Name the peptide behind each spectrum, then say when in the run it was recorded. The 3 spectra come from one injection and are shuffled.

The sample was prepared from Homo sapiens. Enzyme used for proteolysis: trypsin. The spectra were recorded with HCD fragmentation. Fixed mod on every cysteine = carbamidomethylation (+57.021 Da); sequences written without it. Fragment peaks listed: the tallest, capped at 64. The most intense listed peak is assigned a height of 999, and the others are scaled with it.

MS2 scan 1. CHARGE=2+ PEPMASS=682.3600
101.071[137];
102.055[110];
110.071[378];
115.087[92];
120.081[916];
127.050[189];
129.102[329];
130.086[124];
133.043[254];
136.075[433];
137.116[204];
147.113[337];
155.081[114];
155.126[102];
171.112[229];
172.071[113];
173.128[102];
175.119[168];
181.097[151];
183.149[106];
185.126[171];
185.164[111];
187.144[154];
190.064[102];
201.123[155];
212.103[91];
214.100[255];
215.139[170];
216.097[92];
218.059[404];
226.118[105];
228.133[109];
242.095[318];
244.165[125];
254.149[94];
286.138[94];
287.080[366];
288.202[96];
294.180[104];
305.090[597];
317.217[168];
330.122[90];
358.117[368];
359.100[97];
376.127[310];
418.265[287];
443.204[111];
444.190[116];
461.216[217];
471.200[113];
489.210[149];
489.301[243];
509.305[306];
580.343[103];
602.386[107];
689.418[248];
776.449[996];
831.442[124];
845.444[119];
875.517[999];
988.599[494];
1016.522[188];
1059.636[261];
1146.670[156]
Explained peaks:
mz,ion
147.113,y1 +K
317.217,y3 +GL
418.265,y4 +T
489.301,y5 +A
602.386,y6 +L
689.418,y7 +S
776.449,y8 +S
875.517,y9 +V
988.599,y10 +L
1059.636,y11 +A
1146.670,y12 +S
218.059,b2 +CG
305.090,b3 +S
376.127,b4 +A
489.210,b5 +L
129.102,y1-H2O
130.086,y1-NH3
287.080,b3-H2O
358.117,b4-H2O
471.200,b5-H2O
133.043,a1
190.064,a2
461.216,a5
171.112,int GL
173.128,int SL-CO
185.126,int AL
201.123,int SL
216.097,int GSA
Match: CGSALVSSLATGLK 90%
Elution time: 51.6 minutes

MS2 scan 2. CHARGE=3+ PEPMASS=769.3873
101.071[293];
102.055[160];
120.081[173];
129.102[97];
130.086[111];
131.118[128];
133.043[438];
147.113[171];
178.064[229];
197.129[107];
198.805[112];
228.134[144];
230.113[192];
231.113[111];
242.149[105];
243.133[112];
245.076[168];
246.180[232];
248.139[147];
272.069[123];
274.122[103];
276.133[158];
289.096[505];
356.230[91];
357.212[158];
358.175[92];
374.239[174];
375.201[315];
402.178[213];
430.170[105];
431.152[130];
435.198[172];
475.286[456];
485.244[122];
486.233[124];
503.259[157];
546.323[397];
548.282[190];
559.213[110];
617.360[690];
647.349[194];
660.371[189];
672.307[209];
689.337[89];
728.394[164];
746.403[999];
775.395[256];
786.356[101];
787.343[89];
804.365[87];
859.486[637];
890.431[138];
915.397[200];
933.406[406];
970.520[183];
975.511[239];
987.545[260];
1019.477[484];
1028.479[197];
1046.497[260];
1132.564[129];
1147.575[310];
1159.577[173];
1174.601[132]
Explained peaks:
mz,ion
147.113,y1 +K
246.180,y2 +V
374.239,y3 +Q
475.286,y4 +T
546.323,y5 +A
617.360,y6 +A
746.403,y7 +E
859.486,y8 +L
987.545,y9 +Q
1147.575,y10 +C
276.133,b2 +QF
375.201,b3 +V
503.259,b4 +Q
689.337,b5 +W
804.365,b6 +D
933.406,b7 +E
1046.497,b8 +L
1159.577,b9 +L
129.102,y1-H2O
130.086,y1-NH3
356.230,y3-H2O
357.212,y3-NH3
728.394,y7-H2O
970.520,y9-NH3
358.175,b3-NH3
486.233,b4-NH3
672.307,b5-NH3
786.356,b6-H2O
787.343,b6-NH3
915.397,b7-H2O
1028.479,b8-H2O
101.071,a1
248.139,a2
228.134,int VQ
230.113,int TQ
242.149,int QL
243.133,int EL
245.076,int DE
274.122,int LC
289.096,int CQ
402.178,int LCQ
430.170,int QWD
431.152,int WDE
559.213,int QWDE
102.055,imm. E
120.081,imm. F
133.043,imm. C(cam)
Match: QFVQWDELLCQLEAATQVK 99%
Elution time: 65.1 minutes

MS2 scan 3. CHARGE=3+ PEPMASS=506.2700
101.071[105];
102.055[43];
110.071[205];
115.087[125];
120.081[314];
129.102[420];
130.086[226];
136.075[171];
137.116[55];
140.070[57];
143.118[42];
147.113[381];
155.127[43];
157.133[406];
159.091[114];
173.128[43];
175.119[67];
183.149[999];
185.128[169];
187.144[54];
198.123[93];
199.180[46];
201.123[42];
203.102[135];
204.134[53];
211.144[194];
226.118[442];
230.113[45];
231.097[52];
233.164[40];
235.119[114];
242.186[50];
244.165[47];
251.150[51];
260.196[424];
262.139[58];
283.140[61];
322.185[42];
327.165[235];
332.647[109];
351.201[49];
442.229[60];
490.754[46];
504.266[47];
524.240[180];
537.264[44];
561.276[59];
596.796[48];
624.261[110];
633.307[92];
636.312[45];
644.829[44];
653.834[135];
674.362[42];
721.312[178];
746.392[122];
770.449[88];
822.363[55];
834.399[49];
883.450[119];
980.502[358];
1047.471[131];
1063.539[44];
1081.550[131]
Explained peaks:
mz,ion
147.113,y1 +K
260.196,y2 +L
504.266,y4 +ED
633.307,y5 +E
746.392,y6 +L
883.450,y7 +H
442.229,y7++
980.502,y8 +P
490.754,y8++
1081.550,y9 +T
653.834,y11++ +PQ
211.144,b2 +PL
129.102,y1-H2O
130.086,y1-NH3
242.186,y2-H2O
1063.539,y9-H2O
596.796,y10-NH3++
644.829,y11-H2O++
183.149,a2
198.123,int PQ-CO
226.118,int PQ
230.113,int QT
235.119,int PH
251.150,int HL
327.165,int PQT
561.276,int PQTPH
674.362,int PQTPHL
721.312,int PHLEED
101.071,imm. Q
102.055,imm. E
110.071,imm. H
Match: PLPQTPHLEEDLK 99%
Elution time: 40.1 minutes